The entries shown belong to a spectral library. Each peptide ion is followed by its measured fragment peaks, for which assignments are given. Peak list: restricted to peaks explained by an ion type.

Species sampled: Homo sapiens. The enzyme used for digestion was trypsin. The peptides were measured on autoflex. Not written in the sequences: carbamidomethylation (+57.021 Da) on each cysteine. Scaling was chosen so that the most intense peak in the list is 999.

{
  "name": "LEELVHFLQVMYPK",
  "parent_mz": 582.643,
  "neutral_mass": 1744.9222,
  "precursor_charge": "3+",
  "mzs": [1208.661, 1162.618, 1008.536, 878.483, 816.923, 808.411, 807.924, 765.398, 752.902, 752.403, 743.391, 687.887, 631.343, 576.633, 573.293, 538.271, 407.235, 372.170, 244.166],
  "intensities": [396, 309, 104, 408, 474, 79, 312, 254, 999, 743, 150, 737, 162, 250, 179, 463, 319, 145, 328],
  "ion": ["b10", "y9", "y8-NH3", "y7", "y13++", "y13-NH3++", "y13-H2O++", "y6", "y12++ M+1", "y12++", "b12-NH3++", "y11++", "y10++", "prec-H2O+++", "y9-NH3++", "y4", "y3", "b3", "y2"]
}
Posterior probability: 0.99

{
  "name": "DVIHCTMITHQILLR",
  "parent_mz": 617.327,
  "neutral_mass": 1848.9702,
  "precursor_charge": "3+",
  "mzs": [1053.484, 993.620, 970.437, 880.533, 857.357, 779.490, 761.895, 752.888, 726.318, 725.356, 693.366, 684.852, 669.314, 668.808, 642.427, 611.658, 595.777, 514.371, 508.268, 440.770, 401.281],
  "intensities": [137, 112, 177, 448, 251, 569, 220, 96, 288, 159, 572, 184, 109, 93, 999, 329, 238, 354, 121, 106, 94],
  "ion": ["b9-H2O", "y8", "b8", "y7", "b7", "y6", "y12++", "y12-H2O++", "b6", "b12++", "y11++", "y11-NH3++", "b11++ M+1", "b11++", "y5", "prec-NH3+++", "b10-H2O++", "y4", "y12+++", "y7++", "y3"]
}
Posterior probability: 0.99

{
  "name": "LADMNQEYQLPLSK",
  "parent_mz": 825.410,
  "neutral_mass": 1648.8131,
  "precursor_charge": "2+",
  "mzs": [1219.639, 1206.546, 1093.466, 1088.554, 977.535, 848.484, 816.412, 802.346, 785.322, 784.326, 760.359, 733.354, 685.422, 675.838, 673.300, 656.265, 557.364, 545.233, 444.280, 300.152],
  "intensities": [144, 143, 132, 87, 216, 289, 150, 176, 210, 49, 74, 174, 240, 76, 91, 83, 350, 129, 999, 340],
  "ion": ["y10", "b10", "b9", "y9-NH3", "y8", "y7", "prec-H2O++", "b7", "b7-NH3", "b7-H2O", "y13-NH3++", "y12++", "y6", "y11++", "b6", "b6-NH3", "y5", "b5", "y4", "b3"]
}
Posterior probability: 0.99

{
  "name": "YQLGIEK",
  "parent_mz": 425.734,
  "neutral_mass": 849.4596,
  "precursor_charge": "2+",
  "mzs": [687.412, 670.373, 669.395, 559.343, 541.339, 462.228, 446.260, 389.239, 335.196, 276.157, 258.146],
  "intensities": [93, 999, 168, 991, 126, 123, 844, 180, 72, 98, 315],
  "ion": ["y6", "y6-NH3", "y6-H2O", "y5", "y5-H2O", "b4", "y4", "y3", "y6-H2O++", "y2", "y2-H2O"]
}
Posterior probability: 0.95